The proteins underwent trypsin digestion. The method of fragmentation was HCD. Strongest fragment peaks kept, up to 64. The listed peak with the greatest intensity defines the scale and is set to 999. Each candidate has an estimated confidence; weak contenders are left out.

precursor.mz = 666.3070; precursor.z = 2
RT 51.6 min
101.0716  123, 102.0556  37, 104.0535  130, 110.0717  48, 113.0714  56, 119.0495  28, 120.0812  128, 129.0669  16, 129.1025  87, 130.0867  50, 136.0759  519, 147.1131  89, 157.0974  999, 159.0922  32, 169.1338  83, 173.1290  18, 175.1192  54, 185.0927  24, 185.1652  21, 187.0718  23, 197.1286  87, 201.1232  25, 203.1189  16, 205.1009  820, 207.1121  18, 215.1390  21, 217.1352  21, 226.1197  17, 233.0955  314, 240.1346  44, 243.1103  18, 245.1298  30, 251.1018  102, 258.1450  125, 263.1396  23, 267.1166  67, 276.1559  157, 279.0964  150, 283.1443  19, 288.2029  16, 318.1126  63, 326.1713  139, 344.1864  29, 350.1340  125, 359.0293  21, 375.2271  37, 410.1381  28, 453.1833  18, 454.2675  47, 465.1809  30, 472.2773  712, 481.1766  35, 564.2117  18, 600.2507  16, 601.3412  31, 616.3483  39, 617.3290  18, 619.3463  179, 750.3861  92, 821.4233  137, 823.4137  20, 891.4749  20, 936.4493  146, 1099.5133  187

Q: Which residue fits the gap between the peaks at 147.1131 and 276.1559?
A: The gap comes to 129.0428. The residue that fits is glutamate (E), residue mass 129.0426.

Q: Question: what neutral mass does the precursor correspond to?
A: 1330.599 Da; that is (m/z − 1.00728) times 2.

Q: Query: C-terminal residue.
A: The residue is lysine (K).

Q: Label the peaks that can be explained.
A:
E immonium 102.0556
M immonium 104.0535
F immonium 120.0812
y1-H2O 129.1025
y1-NH3 130.0867
Y immonium 136.0759
y1 147.1131
internal PV-CO 169.1338
internal DA 187.0718
internal PV 197.1286
a2 205.1009
internal FP-CO 217.1352
b2 233.0955
internal FP 245.1298
internal YD-CO 251.1018
y2-H2O 258.1450
y2 276.1559
internal YD 279.0964
internal DAM 318.1126
internal PVE 326.1713
internal YDA 350.1340
y3 375.2271
internal MYD 410.1381
y4-H2O 454.2675
internal DAMF 465.1809
y4 472.2773
internal MYDA 481.1766
b5-H2O 564.2117
y5-H2O 601.3412
y5 619.3463
y6 750.3861
y7 821.4233
y8 936.4493
y9 1099.5133

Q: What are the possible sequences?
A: TMYDAMFPVEK (confident, 99%)

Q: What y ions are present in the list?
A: y1, y2, y3, y4, y5, y6, y7, y8 and y9.

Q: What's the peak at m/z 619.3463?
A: The peak at m/z 619.3463 is y5: the last 5 residues (FPVEK), charge 1+.

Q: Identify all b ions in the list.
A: b2.